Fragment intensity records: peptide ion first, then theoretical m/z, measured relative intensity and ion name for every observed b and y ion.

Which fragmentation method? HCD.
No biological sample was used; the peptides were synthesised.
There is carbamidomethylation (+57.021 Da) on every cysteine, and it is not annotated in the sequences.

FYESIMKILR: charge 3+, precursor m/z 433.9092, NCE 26
175.119 8 y1
288.203 6 y2
387.257 6 y6^2
401.287 19 y3
430.773 39 y7^2
495.294 73 y8^2
529.382 21 y4
576.826 100 y9^2
660.423 35 y5
773.507 7 y6
860.539 24 y7

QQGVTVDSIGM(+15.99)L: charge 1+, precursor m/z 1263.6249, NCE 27
257.124 42 b2
336.159 74 y3
413.214 65 b4
449.243 59 y4
514.262 64 b5
536.275 62 y5
613.330 83 b6
651.302 63 y6
728.357 94 b7
750.370 57 y7
815.389 77 b8
851.418 89 y8
928.473 100 b9
950.486 39 y9
985.495 43 b10
1007.508 35 y10
1132.530 76 b11

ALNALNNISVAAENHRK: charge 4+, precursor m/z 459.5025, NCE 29
147.113 9 y1
185.128 10 b2
299.171 11 b3
303.214 3 y2
370.208 11 b4
377.701 10 y6^2
413.220 34 y7^2
462.754 17 y8^2
483.293 4 b5
506.270 100 y9^2
554.316 7 y4
562.812 5 y10^2
597.336 3 b6
619.834 5 y11^2
676.855 7 y12^2
683.358 9 y5
711.378 12 b7
733.397 6 y13^2
754.395 11 y6
825.433 18 y7
924.501 2 y8
1011.533 3 y9

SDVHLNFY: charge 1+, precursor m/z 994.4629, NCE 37
182.081 3 y1
203.066 7 b2
302.135 3 b3
329.150 5 y2
439.194 100 b4
552.278 19 b5
666.321 7 b6
693.336 2 y5

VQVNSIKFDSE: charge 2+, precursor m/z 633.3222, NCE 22
148.060 8 y1
228.134 100 b2
235.092 16 y2
327.203 23 b3
350.119 3 y3
441.246 6 b4
458.766 1 b8^2
470.225 1 y8^2
497.188 5 y4
516.280 5 b9^2
519.759 4 y9^2
528.278 4 b5
559.796 6 b10^2
583.788 13 y10^2
625.283 24 y5
641.362 7 b6
738.367 8 y6
769.457 2 b7
825.399 12 y7
916.525 3 b8
939.442 35 y8
1031.552 10 b9
1038.510 70 y9
1118.584 4 b10
1166.569 2 y10

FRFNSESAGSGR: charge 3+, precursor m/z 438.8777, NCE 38
175.119 26 y1
232.140 8 y2
283.148 1 b4^2
304.177 20 b2
319.172 14 y3
326.664 1 b5^2
376.194 100 y4
447.231 43 y5
451.245 6 b3
470.220 3 b8^2
534.263 60 y6
565.288 27 b4
652.320 18 b5
663.306 3 y7
781.363 12 b6
868.395 4 b7